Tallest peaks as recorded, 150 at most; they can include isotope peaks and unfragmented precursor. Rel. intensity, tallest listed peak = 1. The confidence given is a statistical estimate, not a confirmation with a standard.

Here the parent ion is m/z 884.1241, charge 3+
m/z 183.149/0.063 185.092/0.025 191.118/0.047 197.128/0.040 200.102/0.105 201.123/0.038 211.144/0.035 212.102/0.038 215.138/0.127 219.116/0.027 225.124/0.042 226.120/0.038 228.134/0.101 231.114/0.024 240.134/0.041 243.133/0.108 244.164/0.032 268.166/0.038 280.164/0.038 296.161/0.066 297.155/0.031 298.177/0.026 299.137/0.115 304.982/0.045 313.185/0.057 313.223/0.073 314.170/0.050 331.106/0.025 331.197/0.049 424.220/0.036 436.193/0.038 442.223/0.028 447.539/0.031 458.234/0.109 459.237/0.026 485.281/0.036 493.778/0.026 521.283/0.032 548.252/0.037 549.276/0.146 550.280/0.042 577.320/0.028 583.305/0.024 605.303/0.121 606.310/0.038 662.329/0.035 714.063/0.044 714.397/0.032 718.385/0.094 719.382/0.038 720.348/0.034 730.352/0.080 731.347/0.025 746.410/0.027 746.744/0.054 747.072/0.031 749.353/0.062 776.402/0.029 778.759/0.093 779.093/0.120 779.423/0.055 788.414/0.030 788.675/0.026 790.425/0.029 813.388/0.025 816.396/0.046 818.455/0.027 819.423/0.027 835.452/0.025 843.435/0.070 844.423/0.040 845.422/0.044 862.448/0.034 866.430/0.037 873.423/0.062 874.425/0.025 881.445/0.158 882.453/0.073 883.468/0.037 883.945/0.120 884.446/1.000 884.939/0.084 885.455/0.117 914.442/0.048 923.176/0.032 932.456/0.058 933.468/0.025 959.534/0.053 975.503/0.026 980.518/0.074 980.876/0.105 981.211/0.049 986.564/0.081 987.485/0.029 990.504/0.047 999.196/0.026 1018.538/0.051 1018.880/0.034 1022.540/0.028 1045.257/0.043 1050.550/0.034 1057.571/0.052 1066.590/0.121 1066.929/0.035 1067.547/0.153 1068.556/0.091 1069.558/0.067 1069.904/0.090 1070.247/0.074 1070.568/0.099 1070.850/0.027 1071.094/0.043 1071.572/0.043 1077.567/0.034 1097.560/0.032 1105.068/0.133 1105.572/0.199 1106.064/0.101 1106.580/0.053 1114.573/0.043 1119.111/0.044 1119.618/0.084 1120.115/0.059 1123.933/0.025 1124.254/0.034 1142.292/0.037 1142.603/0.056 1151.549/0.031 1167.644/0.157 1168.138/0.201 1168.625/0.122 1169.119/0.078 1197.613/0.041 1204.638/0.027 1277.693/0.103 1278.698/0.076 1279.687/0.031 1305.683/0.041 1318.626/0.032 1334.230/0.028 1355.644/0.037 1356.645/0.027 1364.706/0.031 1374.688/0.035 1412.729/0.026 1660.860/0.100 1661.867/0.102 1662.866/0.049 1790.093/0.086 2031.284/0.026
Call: ELAQPSGGHLPQASPISVYLFPGER
Probability correct: 0.99
Modifications: none
Elemental formula: C120H184N32O36
Theoretical neutral mass: 2649.3551 Da
Share of listed intensity explained: 30%
Bond coverage: 12 of 24
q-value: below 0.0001
Protein: Autophagy-related protein 2 homolog A (ATG2A, Q2TAZ0)
Protein positions: 1296-1320
Taxon: Homo sapiens
Precursor neutral mass: 2649.350 Da
Order taken from the database: E1-L2, P5-L10, P11-A13, P15-I16, P22-R25
Assignments: y4 at 458.234, y5 at 605.303, y6 at 718.385, y7 at 881.445, y8 at 980.518, y9 at 1067.547, y11 at 1277.693, y12 at 1364.706, y15 at 1660.860, y21²⁺ at 1105.068, b2 at 243.133, b3 at 314.170, b4 at 442.223, b10 at 990.504, y18-H2O²⁺ at 975.503, b2-H2O at 225.124, b3-H2O at 296.161, b4-H2O at 424.220, a2 at 215.138, internal SPI-H2O at 280.164, internal AQP at 297.155, internal SPI at 298.177, internal LAQ at 313.185, internal PSGGH at 436.193, internal PSGGHL at 549.276, y4 M+1 at 459.237, internal PSGGHL M+1 at 550.280, y5 M+1 at 606.310, y6 M+1 at 719.382, y7 M+1 at 882.453, y9 M+1 at 1068.556, y9 M+2 at 1069.558, y21²⁺ M+1 at 1105.572, y21²⁺ M+2 at 1106.064, y11 M+1 at 1278.698, y15 M+1 at 1661.867, y15 M+2 at 1662.866

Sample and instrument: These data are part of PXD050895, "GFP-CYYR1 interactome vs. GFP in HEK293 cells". The sample analysed here came from Homo sapiens. Conditions of this sample: strain: HEK293; material: cell lysate; extract: GFP-Trap affinity pull-down. Proteins were proteolysed with trypsin. The instrument was Q Exactive HF-X, and the fragmentation method was HCD.